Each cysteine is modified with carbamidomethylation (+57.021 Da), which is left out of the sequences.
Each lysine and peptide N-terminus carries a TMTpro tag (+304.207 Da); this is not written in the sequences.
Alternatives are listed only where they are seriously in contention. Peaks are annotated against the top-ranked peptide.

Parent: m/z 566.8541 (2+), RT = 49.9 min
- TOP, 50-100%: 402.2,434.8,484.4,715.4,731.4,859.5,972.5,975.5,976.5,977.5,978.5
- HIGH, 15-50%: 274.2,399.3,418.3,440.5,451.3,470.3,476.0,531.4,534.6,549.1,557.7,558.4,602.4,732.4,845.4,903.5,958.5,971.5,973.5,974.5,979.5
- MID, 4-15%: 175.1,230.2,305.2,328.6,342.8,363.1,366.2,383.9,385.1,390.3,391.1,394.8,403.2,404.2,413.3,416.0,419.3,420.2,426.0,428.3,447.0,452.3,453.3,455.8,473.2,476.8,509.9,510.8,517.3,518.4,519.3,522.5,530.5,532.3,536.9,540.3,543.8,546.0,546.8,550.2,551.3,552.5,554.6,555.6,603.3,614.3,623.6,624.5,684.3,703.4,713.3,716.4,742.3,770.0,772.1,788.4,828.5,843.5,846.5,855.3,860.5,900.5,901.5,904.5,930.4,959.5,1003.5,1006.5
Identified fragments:
mz,ion
175.1,y1
390.3,a1
402.2,y4
403.2,y4 isotope
418.3,b1
419.3,b1 isotope
531.4,b2
532.3,b2 isotope
557.7,p-H2O++
602.4,b3 or y6
703.4,a4
713.3,b4-H2O
715.4,y7
716.4,y7 isotope
731.4,b4
732.4,b4 isotope
788.4,b5
845.4,b6
846.5,b6 isotope
958.5,b7
959.5,b7 isotope
Putative peptide: ILAEGGIR
Confidence in the match: 0.99
PTMs: only the fixed ones
Molecular formula: C44[13C]7H90N12[15N]2O14
Monoisotopic mass: 1131.6936 Da
Mass error: -0.0 ppm
Share of listed intensity explained: 31%
Backbone bonds with an ion: 6 of 7
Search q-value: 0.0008
From protein: Mitochondrial uncoupling protein 4 (SLC25A27, O95847)
Observed mass: 1131.694 Da

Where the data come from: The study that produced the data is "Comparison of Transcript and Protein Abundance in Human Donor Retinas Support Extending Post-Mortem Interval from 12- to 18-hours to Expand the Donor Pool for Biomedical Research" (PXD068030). This sample is of Homo sapiens origin. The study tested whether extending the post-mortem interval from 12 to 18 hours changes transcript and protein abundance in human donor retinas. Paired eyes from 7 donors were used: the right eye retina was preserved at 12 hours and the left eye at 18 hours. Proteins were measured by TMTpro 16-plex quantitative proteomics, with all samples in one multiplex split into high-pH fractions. Experimental condition: material: retina (macular punch inferior to fovea); mixed in multiplex: post-mortem interval 12 h and 18 h, 7 donors; fraction: high pH fraction 23% acetonitrile. The protease here was trypsin. Instrument: Orbitrap Eclipse, CID. The fragment scans are low resolution (about ±0.5 m/z).